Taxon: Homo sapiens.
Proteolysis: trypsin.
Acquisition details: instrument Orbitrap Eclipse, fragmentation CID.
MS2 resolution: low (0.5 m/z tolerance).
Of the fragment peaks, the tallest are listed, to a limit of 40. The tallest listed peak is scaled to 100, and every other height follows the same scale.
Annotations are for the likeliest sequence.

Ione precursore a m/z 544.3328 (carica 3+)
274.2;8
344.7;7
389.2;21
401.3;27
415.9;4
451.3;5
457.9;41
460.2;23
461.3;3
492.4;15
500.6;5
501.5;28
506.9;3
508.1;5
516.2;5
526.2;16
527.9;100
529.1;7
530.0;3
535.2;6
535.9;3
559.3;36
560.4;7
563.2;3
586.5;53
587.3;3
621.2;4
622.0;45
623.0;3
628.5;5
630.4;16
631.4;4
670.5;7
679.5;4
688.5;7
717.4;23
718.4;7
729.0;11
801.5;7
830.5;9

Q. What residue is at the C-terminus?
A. Arginine [R].

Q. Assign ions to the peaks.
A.
274.2 y2 +VR
389.2 y3 +D
460.2 y4 +A
559.3 y5 +V
630.4 y6 +A
717.4 y7 +S
830.5 y8 +L
415.9 y8++
688.5 b4
801.5 b5 +L
401.3 b5++
457.9 b6++ +L
501.5 b7++ +S
586.5 b9++ +AV
622.0 b10++ +A
679.5 b11++ +D
729.0 b12++ +V
492.4 b7-H2O++
527.9 b8-H2O++
560.4 y5 isotope
631.4 y6 isotope
718.4 y7 isotope

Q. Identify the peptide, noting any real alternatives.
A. [TMTpro]-LAQALLSAVADVR
Confidence in the match: 99%